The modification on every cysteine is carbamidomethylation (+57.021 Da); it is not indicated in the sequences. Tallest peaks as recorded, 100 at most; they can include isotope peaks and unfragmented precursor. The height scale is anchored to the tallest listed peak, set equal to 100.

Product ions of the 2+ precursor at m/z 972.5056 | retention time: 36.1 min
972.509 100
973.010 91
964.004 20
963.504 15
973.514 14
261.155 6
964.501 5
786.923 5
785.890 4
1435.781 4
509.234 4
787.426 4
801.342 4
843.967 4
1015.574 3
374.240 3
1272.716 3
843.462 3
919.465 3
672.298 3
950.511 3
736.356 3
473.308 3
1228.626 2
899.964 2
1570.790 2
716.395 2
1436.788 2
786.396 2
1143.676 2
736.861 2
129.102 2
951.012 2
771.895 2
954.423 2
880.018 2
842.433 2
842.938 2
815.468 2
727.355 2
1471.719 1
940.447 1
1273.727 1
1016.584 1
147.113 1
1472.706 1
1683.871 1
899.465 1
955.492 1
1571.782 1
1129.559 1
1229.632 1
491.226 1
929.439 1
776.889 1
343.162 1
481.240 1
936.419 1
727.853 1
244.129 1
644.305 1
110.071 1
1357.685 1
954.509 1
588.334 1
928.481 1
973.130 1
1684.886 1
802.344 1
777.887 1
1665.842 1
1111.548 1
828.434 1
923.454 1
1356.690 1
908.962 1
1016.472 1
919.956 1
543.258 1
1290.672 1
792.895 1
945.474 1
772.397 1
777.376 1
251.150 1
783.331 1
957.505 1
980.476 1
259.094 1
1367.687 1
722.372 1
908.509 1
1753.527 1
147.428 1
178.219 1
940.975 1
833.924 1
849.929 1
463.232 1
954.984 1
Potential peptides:
1) EELHYEKSLVQDVINK | 0.99
Modifications: none
Molecular formula: C86H138N22O29
Calculated monoisotopic mass: 1943.0000 Da
Precursor neutral mass: 1942.997 Da
Marked peaks:
| m/z | ion |
|---|---|
| 110.071 | H immonium |
| 129.102 | y1-18 |
| 147.113 | y1 |
| 244.129 | y2-17 |
| 251.150 | int. LH |
| 259.094 | b2 |
| 261.155 | y2 |
| 343.162 | int. VQD |
| 374.240 | y3 |
| 473.308 | y4 |
| 481.240 | a4 |
| 491.226 | b4-18 |
| 509.234 | b4 |
| 543.258 | int. ELHY |
| 588.334 | y5 |
| 644.305 | a5 |
| 672.298 | b5 |
| 716.395 | y6 |
| 727.355 | b12-18^2+ |
| 727.853 | b12-18^2+ isotope |
| 736.356 | b12^2+ |
| 736.861 | b12^2+ isotope |
| 776.889 | b13-18^2+ |
| 777.376 | b13-17^2+ |
| 783.331 | b6-18 |
| 785.890 | b13^2+ |
| 786.396 | b13^2+ isotope |
| 786.923 | y13^2+ |
| 787.426 | y13^2+ isotope |
| 801.342 | b6 |
| 802.344 | b6 isotope |
| 815.468 | y7 |
| 833.924 | b14-17^2+ |
| 842.433 | b14^2+ |
| 842.938 | b14^2+ isotope |
| 843.462 | y14^2+ |
| 843.967 | y14^2+ isotope |
| 899.465 | b15^2+ |
| 899.964 | b15^2+ isotope |
| 929.439 | b7 |
| 963.504 | p-18^2+ |
| 964.004 | p-17^2+ |
| 964.501 | p-17^2+ isotope |
| 972.509 | p^2+ |
| 973.010 | p^2+ isotope |
| 973.514 | p^2+ 2nd isotope |
| 1015.574 | y9 |
| 1016.472 | b8 |
| 1016.584 | y9 isotope |
| 1111.548 | b9-18 |
| 1129.559 | b9 |
| 1143.676 | y10 |
| 1228.626 | b10 |
| 1229.632 | b10 isotope |
| 1272.716 | y11 |
| 1273.727 | y11 isotope |
| 1356.690 | b11 |
| 1357.685 | b11 isotope |
| 1435.781 | y12 |
| 1436.788 | y12 isotope |
| 1471.719 | b12 |
| 1570.790 | b13 |
| 1571.782 | b13 isotope |
| 1665.842 | b14-18 |
| 1683.871 | b14 |
| 1684.886 | b14 isotope |

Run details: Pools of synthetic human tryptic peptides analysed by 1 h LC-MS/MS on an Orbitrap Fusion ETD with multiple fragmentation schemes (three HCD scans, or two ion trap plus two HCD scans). Recorded for this sample: run type: standard. MS/MS fragmentation: HCD. Material: synthetic peptides.